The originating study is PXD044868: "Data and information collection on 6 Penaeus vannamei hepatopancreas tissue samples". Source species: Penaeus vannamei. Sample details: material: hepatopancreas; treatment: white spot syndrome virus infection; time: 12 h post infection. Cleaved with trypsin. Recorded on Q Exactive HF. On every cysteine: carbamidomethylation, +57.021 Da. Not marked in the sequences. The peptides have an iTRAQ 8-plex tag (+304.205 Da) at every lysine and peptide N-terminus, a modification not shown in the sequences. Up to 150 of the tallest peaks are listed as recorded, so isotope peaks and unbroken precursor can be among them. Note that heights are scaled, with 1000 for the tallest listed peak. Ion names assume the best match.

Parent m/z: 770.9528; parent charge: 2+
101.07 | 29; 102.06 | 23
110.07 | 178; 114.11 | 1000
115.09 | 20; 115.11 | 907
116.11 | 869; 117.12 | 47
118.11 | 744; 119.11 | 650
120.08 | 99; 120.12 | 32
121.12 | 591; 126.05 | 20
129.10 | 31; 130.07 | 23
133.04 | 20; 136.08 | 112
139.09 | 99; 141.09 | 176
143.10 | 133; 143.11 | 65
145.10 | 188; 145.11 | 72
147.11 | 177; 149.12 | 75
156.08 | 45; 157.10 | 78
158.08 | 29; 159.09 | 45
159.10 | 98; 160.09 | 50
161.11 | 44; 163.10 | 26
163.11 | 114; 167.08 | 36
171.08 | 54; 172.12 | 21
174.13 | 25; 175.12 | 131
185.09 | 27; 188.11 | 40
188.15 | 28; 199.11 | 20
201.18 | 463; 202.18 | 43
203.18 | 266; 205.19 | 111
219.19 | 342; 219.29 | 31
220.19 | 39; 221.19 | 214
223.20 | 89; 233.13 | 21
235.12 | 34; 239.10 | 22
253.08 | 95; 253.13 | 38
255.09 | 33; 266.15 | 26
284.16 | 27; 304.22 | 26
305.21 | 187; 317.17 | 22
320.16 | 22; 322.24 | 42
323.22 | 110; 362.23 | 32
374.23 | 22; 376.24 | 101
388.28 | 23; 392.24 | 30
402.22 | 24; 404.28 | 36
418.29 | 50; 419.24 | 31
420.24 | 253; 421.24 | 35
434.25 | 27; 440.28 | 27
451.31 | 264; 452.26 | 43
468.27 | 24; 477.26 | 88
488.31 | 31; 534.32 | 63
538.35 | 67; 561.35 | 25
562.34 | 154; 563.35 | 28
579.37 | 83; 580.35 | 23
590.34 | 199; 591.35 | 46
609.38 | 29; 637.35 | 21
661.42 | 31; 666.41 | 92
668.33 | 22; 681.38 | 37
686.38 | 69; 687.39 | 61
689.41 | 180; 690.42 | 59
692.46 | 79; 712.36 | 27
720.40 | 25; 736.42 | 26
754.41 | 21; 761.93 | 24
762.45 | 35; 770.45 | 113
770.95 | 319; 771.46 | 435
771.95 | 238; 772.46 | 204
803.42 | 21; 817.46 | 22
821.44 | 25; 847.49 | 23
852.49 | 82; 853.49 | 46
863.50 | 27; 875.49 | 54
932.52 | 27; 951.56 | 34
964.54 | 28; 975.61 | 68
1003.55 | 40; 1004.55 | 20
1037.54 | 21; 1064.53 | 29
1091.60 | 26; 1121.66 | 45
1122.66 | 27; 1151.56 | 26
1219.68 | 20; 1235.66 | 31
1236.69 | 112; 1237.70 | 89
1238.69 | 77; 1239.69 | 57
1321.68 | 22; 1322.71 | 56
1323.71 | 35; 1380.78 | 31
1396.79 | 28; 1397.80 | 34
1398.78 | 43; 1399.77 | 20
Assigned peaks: 451.31: y1 +K | 538.35: y2 +S | 609.38: y3 +A | 666.41: y4 +G | 852.49: y5 +W | 951.56: y6 +V | 1121.66: y8 +GL | 420.24: b1 +D | 477.26: b2 +G | 590.34: b3 +L | 689.41: b4 +V | 875.49: b5 +W | 932.52: b6 +G | 1003.55: b7 +A | 392.24: a1 | 562.34: a3 | 661.42: a4 | 847.49: a5 | 761.93: prec-H2O++ | 762.45: prec-NH3++ | 770.95: prec++ | 159.09: imm W | 114.11: tag reporter | 115.11: tag reporter | 116.11: tag reporter | 117.12: tag reporter | 118.11: tag reporter | 119.11: tag reporter | 120.12: tag reporter | 121.12: tag reporter | 421.24: b1 M+1 | 563.35: a3 M+1 | 591.35: b3 M+1 | 690.42: b4 M+1 | 853.49: y5 M+1 | 1004.55: b7 M+1 | 1122.66: y8 M+1
Leading candidate: DGLVWGASK - 0.99
Elemental formula: C56[13C]14H113N17[15N]2O19
Error: +2.6 ppm
Bonds covered: 8 of 8
Protein match: Elongation factor 1-beta (C7M84_016369, A0A3R7Q0U5)
Location: 162-170
Taxon: Penaeus vannamei
Measured neutral mass: 1539.891 Da